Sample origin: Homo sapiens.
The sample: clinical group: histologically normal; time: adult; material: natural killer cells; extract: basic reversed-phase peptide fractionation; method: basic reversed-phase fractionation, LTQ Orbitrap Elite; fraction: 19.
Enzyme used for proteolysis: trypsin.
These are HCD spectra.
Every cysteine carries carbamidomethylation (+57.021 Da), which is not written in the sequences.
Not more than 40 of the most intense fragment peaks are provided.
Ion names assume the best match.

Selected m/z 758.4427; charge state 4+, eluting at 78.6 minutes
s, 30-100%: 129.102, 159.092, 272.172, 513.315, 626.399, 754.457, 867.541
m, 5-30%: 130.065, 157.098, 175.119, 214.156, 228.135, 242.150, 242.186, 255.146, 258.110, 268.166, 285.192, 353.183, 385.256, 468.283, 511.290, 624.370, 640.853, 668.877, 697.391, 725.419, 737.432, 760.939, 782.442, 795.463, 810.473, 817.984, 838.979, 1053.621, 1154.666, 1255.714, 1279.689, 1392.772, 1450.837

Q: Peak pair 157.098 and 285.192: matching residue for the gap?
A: The observed gap, 128.094, agrees with the residue mass of lysine (K), 128.095.

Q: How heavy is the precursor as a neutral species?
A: 3029.742 Da. Working: subtract the proton mass 1.00728 from the m/z, then multiply by 4.

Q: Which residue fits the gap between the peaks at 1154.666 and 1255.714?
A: Here the gap is 101.048, a match for threonine (T) with its residue mass of 101.048.

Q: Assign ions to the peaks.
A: 175.119 is y1 +R | 272.172 is y2 +P | 385.256 is y3 +I | 513.315 is y4 +Q | 626.399 is y5 +L | 754.457 is y6 +Q | 867.541 is y7 +L | 1053.621 is y8 +W | 1154.666 is y9 +T | 1255.714 is y10 +T | 157.098 is b1 +[+43.0058]-L | 285.192 is b2 +K | 511.290 is b4 +PE | 624.370 is b5 +I | 668.877 is b11^2 | 725.419 is b12^2 +L | 782.442 is b13^2 +N | 838.979 is b14^2 +L | 255.146 is y2-NH3 | 737.432 is y6-NH3 | 1450.837 is y12-NH3 | 268.166 is b2-NH3 | 129.102 is a1 | 214.156 is int QL-CO | 228.135 is int LN | 242.150 is int QL | 242.186 is int IK | 258.110 is int EQ | 468.283 is int KPEI | 159.092 is immonium W

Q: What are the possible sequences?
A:
1. [+43.0058]-LKPEIKDVIEQLNLVTTWLQLQIPR (prob. 99%)

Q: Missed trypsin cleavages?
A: 1 in total, after K6.